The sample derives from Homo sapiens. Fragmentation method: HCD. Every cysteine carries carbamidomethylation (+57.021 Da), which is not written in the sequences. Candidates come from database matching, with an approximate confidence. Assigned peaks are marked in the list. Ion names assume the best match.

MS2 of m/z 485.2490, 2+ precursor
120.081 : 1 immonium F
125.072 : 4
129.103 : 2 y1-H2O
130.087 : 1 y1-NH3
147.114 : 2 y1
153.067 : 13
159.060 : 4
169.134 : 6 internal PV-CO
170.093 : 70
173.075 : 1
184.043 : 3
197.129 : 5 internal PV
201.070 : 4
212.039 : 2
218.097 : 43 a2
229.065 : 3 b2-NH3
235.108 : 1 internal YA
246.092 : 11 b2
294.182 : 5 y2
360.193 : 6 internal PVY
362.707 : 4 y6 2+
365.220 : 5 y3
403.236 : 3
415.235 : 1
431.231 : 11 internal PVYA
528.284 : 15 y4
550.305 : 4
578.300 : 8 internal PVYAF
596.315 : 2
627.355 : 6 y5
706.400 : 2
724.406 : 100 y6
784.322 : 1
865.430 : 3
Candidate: NMPVYAFK
Match confidence: confident
Modified residues: none | Elemental formula: C46H68N10O11S | Monoisotopic mass: 968.4790 Da | Mass error: +4.6 ppm | Share of listed intensity explained: 67% | Bonds covered: 6 of 7